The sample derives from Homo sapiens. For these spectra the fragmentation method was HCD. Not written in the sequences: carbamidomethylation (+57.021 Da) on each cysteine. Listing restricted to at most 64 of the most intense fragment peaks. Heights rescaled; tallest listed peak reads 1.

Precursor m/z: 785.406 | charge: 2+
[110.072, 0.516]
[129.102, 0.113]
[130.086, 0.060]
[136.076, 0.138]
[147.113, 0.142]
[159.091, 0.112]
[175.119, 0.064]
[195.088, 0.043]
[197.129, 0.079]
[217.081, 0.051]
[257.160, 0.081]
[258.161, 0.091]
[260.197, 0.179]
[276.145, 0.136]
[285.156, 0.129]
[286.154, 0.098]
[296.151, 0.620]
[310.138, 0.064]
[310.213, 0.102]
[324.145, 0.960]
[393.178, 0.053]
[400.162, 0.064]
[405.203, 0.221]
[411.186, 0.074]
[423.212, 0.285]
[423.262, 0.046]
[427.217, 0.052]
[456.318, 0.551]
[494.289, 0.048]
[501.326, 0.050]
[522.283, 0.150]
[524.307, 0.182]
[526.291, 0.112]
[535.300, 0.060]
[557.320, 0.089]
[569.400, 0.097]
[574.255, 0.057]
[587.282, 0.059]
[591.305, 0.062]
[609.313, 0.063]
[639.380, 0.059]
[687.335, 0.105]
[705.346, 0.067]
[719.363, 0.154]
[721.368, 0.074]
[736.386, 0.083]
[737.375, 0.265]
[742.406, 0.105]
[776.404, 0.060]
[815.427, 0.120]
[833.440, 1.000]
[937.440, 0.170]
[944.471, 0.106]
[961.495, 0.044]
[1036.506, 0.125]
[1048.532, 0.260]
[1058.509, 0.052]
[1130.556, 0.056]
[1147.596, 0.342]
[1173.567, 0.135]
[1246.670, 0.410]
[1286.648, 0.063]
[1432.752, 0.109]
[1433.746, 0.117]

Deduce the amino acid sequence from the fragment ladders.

With a charge of 2+, the precursor at m/z 785.406 amounts to 1568.797 Da as a neutral molecule.

y ladder, read from the C-terminal end, beginning with water plus a proton (19.018):
y1 147.113: +128.095 = K
y2 260.197: +113.084 = L/I
y3 423.262: +163.065 = Y
y4 524.307: +101.045 = T
y6 736.386: +212.079 = a gap, perhaps D + P
y7 833.440: +97.054 = P
y8 961.495: +128.055 = Q
y9 1048.532: +87.037 = S
y10 1147.596: +99.064 = V
y11 1246.670: +99.074 = V
y12 1432.752: +186.082 = W
How far from the last y ion to MH+? 137.05 = H

Reading from the N-terminal end, the b series starts at a proton (1.007):
b2 324.145: +323.138 = a gap, perhaps H + W
b3 423.212: +99.067 = V
b4 522.283: +99.071 = V
b5 609.313: +87.030 = S
b6 737.375: +128.062 = Q

Reading, N- to C-terminus: HWVVSQP(212.079 Da)TYLK (unresolved stretches are given as masses). Each L may be isoleucine.

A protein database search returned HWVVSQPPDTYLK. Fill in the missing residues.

Gap 212.079 -> PD (212.080)
Peptide mass: 1568.799 Da (calculated).

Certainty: 0.99
Fragment matches: 110.072 = imm(H) | 129.102 = y1-18 | 130.086 = y1-17 | 136.076 = imm(Y) | 147.113 = y1 | 159.091 = imm(W) | 217.081 = internal DT | 258.161 = internal WV-28 | 260.197 = y2 | 286.154 = internal WV | 296.151 = a2 | 310.138 = internal PPD | 324.145 = b2 | 405.203 = b3-18 | 411.186 = internal PPDT | 423.212 = b3 | 423.262 = y3 | 494.289 = a4 | 522.283 = b4 | 524.307 = y4 | 574.255 = internal PPDTY | 591.305 = b5-18 | 609.313 = b5 | 687.335 = internal PPDTYL | 719.363 = b6-18 | 736.386 = y6 | 737.375 = b6 | 776.404 = prec-18^2+ | 815.427 = y7-18 | 833.440 = y7 | 944.471 = y8-17 | 961.495 = y8 | 1048.532 = y9 | 1147.596 = y10 | 1246.670 = y11 | 1432.752 = y12 | 1433.746 = y12 isotope